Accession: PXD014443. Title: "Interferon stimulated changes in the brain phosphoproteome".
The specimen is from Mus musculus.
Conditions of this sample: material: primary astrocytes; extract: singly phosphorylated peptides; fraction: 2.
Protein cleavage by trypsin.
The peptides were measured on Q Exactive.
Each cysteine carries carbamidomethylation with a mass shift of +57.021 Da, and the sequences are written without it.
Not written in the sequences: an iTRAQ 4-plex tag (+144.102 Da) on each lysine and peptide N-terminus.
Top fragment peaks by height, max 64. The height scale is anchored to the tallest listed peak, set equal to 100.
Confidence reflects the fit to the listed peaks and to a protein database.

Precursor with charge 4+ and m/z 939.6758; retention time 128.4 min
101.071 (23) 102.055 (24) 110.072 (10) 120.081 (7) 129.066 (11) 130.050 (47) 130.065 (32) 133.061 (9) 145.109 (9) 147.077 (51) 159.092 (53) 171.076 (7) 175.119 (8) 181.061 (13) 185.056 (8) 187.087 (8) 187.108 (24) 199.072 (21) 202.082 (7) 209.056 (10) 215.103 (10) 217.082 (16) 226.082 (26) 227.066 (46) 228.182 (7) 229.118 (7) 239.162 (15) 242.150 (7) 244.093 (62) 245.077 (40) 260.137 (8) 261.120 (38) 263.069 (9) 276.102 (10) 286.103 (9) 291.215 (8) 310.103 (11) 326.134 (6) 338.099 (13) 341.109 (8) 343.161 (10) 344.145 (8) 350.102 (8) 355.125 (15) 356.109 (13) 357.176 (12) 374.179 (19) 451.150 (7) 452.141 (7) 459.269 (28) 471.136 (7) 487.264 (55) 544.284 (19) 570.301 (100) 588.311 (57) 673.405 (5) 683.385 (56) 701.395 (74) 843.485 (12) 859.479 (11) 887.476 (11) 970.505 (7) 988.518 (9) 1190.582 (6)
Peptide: DNLTLWTSDM[+15.9949]QGDGEEQNKEALQDVEDENQ (confidence 90%)
Molecular formula: C148[13C]6H239N41[15N]2O64S; Calculated mass: 3754.6632 Da; Mass error: +2.9 ppm; Explained intensity: 76%; Backbone bonds with an ion: 10 of 29; From protein: 14-3-3 protein epsilon (Ywhae, P62259); Protein positions: 226-255; Protein's organism: Mus musculus; Observed mass: 3754.674 Da; Order taken from the database: S8-D9, M10-E28
Peak assignments:
101.071 (23) [imm(Q)] 102.055 (24) [imm(E)] 110.072 (10) [?] 120.081 (7) [?] 129.066 (11) [y1-H2O] 130.050 (47) [y1-NH3] 130.065 (32) [?] 133.061 (9) [?] 145.109 (9) [tag ion] 147.077 (51) [y1] 159.092 (53) [imm(W)] 171.076 (7) [?] 175.119 (8) [?] 181.061 (13) [?] 185.056 (8) [?] 187.087 (8) [?] 187.108 (24) [internal DV-CO] 199.072 (21) [?] 202.082 (7) [?] 209.056 (10) [?] 215.103 (10) [internal DV] 217.082 (16) [internal ED-CO] 226.082 (26) [?] 227.066 (46) [internal ED-H2O] 228.182 (7) [?] 229.118 (7) [internal VE] 239.162 (15) [?] 242.150 (7) [internal LQ] 244.093 (62) [y2-NH3] 245.077 (40) [internal ED] 260.137 (8) [b1] 261.120 (38) [y2] 263.069 (9) [internal DM[+15.9949]] 276.102 (10) [internal M[+15.9949]Q] 286.103 (9) [?] 291.215 (8) [?] 310.103 (11) [?] 326.134 (6) [internal DVE-H2O] 338.099 (13) [?] 341.109 (8) [?] 343.161 (10) [internal QDV] 344.145 (8) [internal DVE] 350.102 (8) [internal SDM[+15.9949]] 355.125 (15) [?] 356.109 (13) [?] 357.176 (12) [internal LQD] 374.179 (19) [b2] 451.150 (7) [internal TSDM[+15.9949]] 452.141 (7) [?] 459.269 (28) [a3] 471.136 (7) [?] 487.264 (55) [b3] 544.284 (19) [?] 570.301 (100) [b4-H2O] 588.311 (57) [b4] 673.405 (5) [a5] 683.385 (56) [b5-H2O] 701.395 (74) [b5] 843.485 (12) [?] 859.479 (11) [a6] 887.476 (11) [b6] 970.505 (7) [b7-H2O] 988.518 (9) [b7] 1190.582 (6) [b9]